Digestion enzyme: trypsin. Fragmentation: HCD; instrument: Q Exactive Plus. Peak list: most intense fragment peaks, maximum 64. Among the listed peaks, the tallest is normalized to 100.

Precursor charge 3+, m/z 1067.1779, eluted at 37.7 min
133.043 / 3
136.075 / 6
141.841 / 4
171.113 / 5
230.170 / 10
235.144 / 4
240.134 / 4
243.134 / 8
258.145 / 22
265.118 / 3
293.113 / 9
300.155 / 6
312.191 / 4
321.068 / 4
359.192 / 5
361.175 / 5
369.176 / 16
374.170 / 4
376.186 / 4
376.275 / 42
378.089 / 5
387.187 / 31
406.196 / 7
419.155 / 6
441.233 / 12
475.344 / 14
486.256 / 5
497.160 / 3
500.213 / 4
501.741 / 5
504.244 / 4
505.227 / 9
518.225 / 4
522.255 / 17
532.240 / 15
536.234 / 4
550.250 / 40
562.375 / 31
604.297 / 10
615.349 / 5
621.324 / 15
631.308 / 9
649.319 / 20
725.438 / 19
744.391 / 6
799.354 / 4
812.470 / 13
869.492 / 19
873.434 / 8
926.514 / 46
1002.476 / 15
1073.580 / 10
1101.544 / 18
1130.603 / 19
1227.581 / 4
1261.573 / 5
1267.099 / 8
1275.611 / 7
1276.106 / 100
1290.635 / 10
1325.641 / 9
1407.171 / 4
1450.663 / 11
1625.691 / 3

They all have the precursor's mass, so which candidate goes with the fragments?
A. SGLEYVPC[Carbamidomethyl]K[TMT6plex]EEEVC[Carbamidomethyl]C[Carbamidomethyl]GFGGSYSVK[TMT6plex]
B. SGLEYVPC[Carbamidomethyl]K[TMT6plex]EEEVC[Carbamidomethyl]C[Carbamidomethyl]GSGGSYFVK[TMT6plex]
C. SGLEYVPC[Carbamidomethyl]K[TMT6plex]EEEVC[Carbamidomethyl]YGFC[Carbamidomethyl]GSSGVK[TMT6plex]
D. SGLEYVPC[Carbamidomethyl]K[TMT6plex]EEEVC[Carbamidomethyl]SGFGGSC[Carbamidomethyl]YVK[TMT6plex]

A, namely SGLEYVPC[Carbamidomethyl]K[TMT6plex]EEEVC[Carbamidomethyl]C[Carbamidomethyl]GFGGSYSVK[TMT6plex].

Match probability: 0.99
Fragment ions: 133.043 (Imm-C(cam)), 136.075 (Imm-Y), 171.113 (internal GL), 230.170 (tag ion), 240.134 (b3-H2O), 243.134 (internal LE), 258.145 (b3), 265.118 (internal EY-CO), 293.113 (internal EY), 300.155 (internal GLE), 321.068 (internal C[Carbamidomethyl]C[Carbamidomethyl]), 359.192 (a4), 369.176 (b4-H2O), 376.275 (y1), 378.089 (internal C[Carbamidomethyl]C[Carbamidomethyl]G), 387.187 (b4), 406.196 (internal LEY), 475.344 (y2), 522.255 (a5), 532.240 (b5-H2O), 550.250 (b5), 562.375 (y3), 615.349 (internal PC[Carbamidomethyl]K[TMT6plex]), 621.324 (a6), 631.308 (b6-H2O), 649.319 (b6), 725.438 (y4), 744.391 (internal PC[Carbamidomethyl]K[TMT6plex]E), 812.470 (y5), 869.492 (y6), 873.434 (internal PC[Carbamidomethyl]K[TMT6plex]EE), 926.514 (y7), 1002.476 (internal PC[Carbamidomethyl]K[TMT6plex]EEE), 1073.580 (y8), 1130.603 (y9), 1227.581 (y17 2+), 1267.099 (y18-H2O 2+), 1276.106 (y18 2+), 1290.635 (y10), 1325.641 (y19 2+), 1407.171 (y20 2+), 1450.663 (y11)